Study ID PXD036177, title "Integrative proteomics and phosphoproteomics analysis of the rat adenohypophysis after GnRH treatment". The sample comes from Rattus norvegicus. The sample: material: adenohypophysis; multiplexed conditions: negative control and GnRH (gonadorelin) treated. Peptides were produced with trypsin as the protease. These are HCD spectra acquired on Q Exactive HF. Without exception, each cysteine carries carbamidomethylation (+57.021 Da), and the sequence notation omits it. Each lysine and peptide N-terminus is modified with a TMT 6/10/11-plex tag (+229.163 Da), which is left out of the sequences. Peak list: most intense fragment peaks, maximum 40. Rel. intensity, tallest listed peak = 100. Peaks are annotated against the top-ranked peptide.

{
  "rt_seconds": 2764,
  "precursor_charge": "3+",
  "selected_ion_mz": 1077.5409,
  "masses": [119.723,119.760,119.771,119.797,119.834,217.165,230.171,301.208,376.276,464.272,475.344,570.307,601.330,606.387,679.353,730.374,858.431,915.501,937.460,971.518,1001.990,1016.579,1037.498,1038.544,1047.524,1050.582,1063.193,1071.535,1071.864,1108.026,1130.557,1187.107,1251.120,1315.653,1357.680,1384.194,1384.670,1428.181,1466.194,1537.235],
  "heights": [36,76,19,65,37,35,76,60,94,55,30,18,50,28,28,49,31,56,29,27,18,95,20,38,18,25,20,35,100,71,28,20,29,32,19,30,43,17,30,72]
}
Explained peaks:
ion	m/z
cleaved tag	230.171
b1	301.208
y1	376.276
b2	464.272
y2	475.344
b8-H2O²⁺	570.307
b3	601.330
y3	606.387
b10²⁺	679.353
b4	730.374
b5	858.431
y14²⁺	937.460
b6	971.518
y15²⁺	1001.990
y7	1016.579
y16²⁺	1037.498
precursor-H2O³⁺	1071.535
precursor-NH3³⁺	1071.864
b17²⁺	1108.026
y18²⁺	1130.557
y19²⁺	1187.107
y20²⁺	1251.120
y21²⁺	1315.653
b10	1357.680
y22²⁺	1384.194
b23²⁺	1428.181
Call: AYHEQLSVAEITNACFEPANQMVK and a sodium ion in place of a proton (+21.982 Da), position not fixed by the fragments 0.90
Precursor neutral mass: 3229.601 Da